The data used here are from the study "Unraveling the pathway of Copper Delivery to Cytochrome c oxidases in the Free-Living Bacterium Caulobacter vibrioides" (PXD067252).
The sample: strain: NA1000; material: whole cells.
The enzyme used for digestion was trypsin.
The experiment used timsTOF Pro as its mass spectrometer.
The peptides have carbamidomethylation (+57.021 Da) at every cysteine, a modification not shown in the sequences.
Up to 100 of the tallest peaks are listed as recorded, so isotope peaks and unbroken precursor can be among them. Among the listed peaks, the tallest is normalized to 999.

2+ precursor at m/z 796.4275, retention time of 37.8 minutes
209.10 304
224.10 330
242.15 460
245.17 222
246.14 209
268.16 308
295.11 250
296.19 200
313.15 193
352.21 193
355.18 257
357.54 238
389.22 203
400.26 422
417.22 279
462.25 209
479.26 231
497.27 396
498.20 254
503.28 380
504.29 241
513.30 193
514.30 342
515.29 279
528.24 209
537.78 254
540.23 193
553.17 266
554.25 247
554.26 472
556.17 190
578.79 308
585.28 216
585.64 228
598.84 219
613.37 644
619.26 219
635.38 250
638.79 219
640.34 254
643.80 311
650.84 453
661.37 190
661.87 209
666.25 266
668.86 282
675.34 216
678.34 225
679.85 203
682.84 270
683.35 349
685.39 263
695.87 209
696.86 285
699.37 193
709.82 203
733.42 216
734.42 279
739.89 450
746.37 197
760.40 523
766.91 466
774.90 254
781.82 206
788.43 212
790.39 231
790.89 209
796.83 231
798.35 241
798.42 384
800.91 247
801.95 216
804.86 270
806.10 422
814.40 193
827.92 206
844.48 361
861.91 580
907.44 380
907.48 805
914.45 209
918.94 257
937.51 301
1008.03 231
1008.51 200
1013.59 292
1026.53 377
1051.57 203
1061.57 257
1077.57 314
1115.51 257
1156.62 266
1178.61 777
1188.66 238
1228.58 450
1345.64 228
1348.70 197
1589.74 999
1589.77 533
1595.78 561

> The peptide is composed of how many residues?
Peptide length = 17 residues.

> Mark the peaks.
400.26 y4, 514.30 y6, 613.37 y7, 760.40 y8, 907.48 y9, 1077.57 y11, 1178.61 y12, 640.34 y13++, 668.86 y14++, 739.89 y16++, 515.29 b6, 685.39 b8, 1348.70 b15, 497.27 b6-H2O

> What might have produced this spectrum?
IAAGTTGLFM[Oxidation]VGGGVPK
Confidence in the match: 0.99

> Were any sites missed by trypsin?
Missed sites: 0.

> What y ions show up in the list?
y4, y6, y7, y8, y9, y11, y12, y13, y14 and y16.